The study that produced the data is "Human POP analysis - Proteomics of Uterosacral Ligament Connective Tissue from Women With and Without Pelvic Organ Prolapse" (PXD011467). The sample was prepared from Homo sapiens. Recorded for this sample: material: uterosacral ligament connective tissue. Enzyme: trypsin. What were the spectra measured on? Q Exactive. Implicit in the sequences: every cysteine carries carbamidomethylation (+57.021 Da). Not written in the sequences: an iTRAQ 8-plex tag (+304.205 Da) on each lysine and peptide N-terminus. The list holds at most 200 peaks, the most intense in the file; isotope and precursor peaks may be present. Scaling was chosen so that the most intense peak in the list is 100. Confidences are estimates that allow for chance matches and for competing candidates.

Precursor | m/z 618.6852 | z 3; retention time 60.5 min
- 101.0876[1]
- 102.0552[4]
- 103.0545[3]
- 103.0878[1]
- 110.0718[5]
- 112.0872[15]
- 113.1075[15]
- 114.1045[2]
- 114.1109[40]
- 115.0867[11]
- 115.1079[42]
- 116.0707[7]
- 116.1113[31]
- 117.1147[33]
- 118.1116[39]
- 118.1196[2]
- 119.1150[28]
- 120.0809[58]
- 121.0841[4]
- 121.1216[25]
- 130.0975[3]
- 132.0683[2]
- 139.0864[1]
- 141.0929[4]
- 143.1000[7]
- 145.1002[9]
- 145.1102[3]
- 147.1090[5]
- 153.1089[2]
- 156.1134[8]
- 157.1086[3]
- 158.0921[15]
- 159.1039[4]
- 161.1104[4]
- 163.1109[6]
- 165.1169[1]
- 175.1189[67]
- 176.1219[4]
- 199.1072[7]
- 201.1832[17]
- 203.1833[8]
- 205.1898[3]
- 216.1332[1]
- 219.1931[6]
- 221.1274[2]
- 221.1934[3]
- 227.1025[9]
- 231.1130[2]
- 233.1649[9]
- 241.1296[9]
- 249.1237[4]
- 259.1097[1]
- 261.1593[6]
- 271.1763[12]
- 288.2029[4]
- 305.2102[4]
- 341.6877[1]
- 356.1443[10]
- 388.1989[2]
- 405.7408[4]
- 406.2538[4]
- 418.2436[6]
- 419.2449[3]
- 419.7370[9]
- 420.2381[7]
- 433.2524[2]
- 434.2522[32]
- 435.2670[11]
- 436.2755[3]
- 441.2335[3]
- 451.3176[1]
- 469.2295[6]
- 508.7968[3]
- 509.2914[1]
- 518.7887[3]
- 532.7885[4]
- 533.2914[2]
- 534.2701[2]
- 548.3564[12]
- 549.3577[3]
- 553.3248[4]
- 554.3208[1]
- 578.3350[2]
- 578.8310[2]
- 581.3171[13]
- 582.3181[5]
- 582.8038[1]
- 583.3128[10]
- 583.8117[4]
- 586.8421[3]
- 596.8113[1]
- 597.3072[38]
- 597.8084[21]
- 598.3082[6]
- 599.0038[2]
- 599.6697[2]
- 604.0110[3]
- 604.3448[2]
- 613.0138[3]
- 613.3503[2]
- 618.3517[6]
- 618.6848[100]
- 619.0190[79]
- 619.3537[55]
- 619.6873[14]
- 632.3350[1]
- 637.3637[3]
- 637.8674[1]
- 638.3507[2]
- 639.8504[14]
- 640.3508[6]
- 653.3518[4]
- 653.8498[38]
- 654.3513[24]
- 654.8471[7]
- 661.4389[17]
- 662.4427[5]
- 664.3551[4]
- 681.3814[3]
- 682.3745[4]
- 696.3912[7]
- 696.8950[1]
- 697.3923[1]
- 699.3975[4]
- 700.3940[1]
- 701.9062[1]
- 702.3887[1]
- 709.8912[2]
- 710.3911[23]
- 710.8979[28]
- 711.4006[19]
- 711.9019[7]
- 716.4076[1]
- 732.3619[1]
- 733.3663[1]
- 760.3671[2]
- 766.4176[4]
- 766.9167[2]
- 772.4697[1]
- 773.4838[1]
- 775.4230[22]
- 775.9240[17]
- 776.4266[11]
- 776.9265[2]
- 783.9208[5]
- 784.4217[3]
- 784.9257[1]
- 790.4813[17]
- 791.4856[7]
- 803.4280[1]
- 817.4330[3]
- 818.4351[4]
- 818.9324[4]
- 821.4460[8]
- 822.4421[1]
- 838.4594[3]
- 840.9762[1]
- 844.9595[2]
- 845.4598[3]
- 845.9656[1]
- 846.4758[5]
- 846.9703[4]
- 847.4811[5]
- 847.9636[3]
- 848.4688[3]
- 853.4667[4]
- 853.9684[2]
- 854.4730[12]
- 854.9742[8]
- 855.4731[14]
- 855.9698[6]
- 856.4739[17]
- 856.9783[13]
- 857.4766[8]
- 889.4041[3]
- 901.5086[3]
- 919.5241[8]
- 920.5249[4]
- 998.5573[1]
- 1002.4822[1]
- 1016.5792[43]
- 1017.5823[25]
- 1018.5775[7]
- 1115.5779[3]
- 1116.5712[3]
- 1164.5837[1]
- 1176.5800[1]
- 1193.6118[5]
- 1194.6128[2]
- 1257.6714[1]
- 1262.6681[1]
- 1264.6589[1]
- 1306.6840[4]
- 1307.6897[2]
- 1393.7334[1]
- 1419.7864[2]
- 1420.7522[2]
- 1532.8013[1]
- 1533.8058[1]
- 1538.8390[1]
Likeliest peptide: EFTRPEEIIFLR 0.99
Modified residues: only the fixed ones
Formula: C79[13C]7H136N21[15N]O23
Calculated mass: 1853.0354 Da
Precursor error: -0.9 ppm
Matched intensity: 74%
Organism: Homo sapiens
Precursor neutral mass: 1853.034 Da
Stretches of unproven order: none
Explained peaks:
mz,ion
102.0552,imm E
112.0872,imm R-NH3
113.1075,reporter
114.1045,reporter
114.1109,reporter
115.1079,reporter
116.1113,reporter
117.1147,reporter
118.1116,reporter
118.1196,reporter
119.1150,reporter
121.1216,reporter
157.1086,y1-H2O
158.0921,y1-NH3
175.1189,y1
176.1219,y1 13C
199.1072,internal PE-CO
221.1274,internal FT-CO
227.1025,internal PE
231.1130,internal FT-H2O
233.1649,internal IF-CO
249.1237,internal FT
261.1593,internal IF
271.1763,y2-NH3
288.2029,y2
305.2102,tag ion
356.1443,internal PEE
406.2538,a1
418.2436,y3-NH3
419.2449,y3-NH3 13C
419.7370,b4++
420.2381,b4++ 13C
434.2522,b1
435.2670,y3
469.2295,internal PEEI
508.7968,y8++
532.7885,b6++
533.2914,b6++ 13C
548.3564,y4
549.3577,y4 13C
553.3248,a2
578.3350,y9-NH3++
581.3171,b2
582.3181,b2 13C
586.8421,y9++
597.3072,b7++
597.8084,b7++ 13C
598.3082,b7++ 13C2
613.0138,precursor-NH3+++
613.3503,precursor-NH3+++ 13C
618.6848,precursor+++
619.0190,precursor+++ 13C
619.3537,precursor+++ 13C2
619.6873,precursor+++ 13C3
637.3637,y10++
637.8674,y10++ 13C
653.8498,b8++
654.3513,b8++ 13C
654.8471,b8++ 13C2
661.4389,y5
662.4427,y5 13C
664.3551,b3-H2O
682.3745,b3
701.9062,y11-H2O++
702.3887,y11-NH3++
710.3911,b9++
710.8979,y11++
711.4006,y11++ 13C
711.9019,y11++ 13C2
772.4697,y6-H2O
775.4230,b10-NH3++
775.9240,b10-NH3++ 13C
776.4266,b10-NH3++ 13C2
776.9265,b10-NH3++ 13C3
783.9208,b10++
784.4217,b10++ 13C
784.9257,b10++ 13C2
790.4813,y6
791.4856,y6 13C
821.4460,b4-NH3
822.4421,b4-NH3 13C
838.4594,b4
901.5086,y7-H2O
919.5241,y7
920.5249,y7 13C
998.5573,y8-H2O
1016.5792,y8
1017.5823,y8 13C
1018.5775,y8 13C2
1176.5800,b7-NH3
1193.6118,b7
1194.6128,b7 13C
1306.6840,b8
1307.6897,b8 13C
1419.7864,b9